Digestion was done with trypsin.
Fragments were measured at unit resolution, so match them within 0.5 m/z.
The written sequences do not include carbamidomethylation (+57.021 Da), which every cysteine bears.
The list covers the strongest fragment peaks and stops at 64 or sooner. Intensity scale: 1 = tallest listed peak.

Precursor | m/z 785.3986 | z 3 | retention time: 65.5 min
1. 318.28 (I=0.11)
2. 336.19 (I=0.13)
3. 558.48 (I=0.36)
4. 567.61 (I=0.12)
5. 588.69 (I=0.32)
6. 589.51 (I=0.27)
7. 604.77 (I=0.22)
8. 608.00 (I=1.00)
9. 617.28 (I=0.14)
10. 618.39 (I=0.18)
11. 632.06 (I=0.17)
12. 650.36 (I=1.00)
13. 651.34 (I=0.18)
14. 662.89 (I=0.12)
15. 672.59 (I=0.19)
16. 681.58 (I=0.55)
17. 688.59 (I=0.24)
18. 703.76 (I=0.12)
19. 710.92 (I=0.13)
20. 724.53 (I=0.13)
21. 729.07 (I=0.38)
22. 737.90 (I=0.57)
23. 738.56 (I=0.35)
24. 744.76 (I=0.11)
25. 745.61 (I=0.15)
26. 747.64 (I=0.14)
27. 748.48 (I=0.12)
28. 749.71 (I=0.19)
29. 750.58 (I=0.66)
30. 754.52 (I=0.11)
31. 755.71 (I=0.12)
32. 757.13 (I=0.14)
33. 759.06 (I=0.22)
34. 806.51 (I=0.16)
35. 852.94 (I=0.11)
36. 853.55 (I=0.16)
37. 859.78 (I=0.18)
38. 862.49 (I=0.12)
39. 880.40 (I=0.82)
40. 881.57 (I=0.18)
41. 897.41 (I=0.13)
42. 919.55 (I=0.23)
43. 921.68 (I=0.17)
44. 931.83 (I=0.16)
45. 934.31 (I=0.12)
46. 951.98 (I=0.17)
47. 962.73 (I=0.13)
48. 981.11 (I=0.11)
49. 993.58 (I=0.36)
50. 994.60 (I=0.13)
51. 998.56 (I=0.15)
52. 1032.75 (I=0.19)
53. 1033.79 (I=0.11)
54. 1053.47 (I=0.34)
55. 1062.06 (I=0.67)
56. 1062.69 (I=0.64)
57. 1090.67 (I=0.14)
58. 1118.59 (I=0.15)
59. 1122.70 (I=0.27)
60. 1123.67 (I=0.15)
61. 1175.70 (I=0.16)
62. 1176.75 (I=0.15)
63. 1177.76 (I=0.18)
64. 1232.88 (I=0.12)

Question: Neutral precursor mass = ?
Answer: From (m/z − 1.00728) × 3 we get 2353.174 Da.

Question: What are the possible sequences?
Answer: HVVPGQMGLLTVELDDPTGYGR, almost certain, 99%

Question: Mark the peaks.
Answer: 650.36 y6, 880.40 y8, 993.58 y9, 1122.70 y10, 336.19 b3, 618.39 b6, 806.51 b8, 919.55 b9, 1032.75 b10, 567.61 b11^2, 1232.88 b12, 617.28 b12^2, 681.58 b13^2, 737.90 b14^2, 852.94 b16^2, 951.98 b18^2, 1062.06 b20^2, 1090.67 b21^2, 862.49 y8-H2O, 318.28 b3-H2O, 558.48 b11-H2O^2, 608.00 b12-H2O^2, 672.59 b13-H2O^2, 729.07 b14-H2O^2, 651.34 y6+i, 881.57 y8+i, 994.60 y9+i, 1033.79 b10+i, 1123.67 y10+i

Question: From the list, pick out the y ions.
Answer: y6, y8, y9 and y10.

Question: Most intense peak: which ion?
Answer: What appears at m/z 650.36 is y6, namely the last 6 residues (PTGYGR), charge 1+.

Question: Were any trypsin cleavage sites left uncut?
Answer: No.

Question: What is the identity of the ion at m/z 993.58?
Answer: m/z 993.58, ion y9, the last 9 residues (LDDPTGYGR), charge 1+.